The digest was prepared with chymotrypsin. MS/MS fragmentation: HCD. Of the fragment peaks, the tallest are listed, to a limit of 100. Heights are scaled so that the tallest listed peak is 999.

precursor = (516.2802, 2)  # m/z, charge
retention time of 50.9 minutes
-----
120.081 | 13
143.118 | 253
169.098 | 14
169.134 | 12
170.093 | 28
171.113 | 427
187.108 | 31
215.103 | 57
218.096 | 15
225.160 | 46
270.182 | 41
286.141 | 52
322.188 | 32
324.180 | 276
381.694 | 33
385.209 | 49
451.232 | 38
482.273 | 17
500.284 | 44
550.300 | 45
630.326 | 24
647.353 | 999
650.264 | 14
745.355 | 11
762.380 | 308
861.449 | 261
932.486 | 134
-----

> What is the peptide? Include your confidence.
VAVDPVERF
Conf.: 99%

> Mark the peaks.
322.188 [y2] | 451.232 [y3] | 550.300 [y4] | 647.353 [y5] | 324.180 [y5++] | 762.380 [y6] | 381.694 [y6++] | 861.449 [y7] | 932.486 [y8] | 171.113 [b2] | 270.182 [b3] | 385.209 [b4] | 630.326 [y5-NH3] | 745.355 [y6-NH3] | 143.118 [a2] | 187.108 [int VD-CO] | 215.103 [int VD] | 286.141 [int AVD] | 482.273 [int PVER] | 120.081 [imm(F)]

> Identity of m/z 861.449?
m/z 861.449 is y7: the last 7 residues (VDPVERF), charge 1+.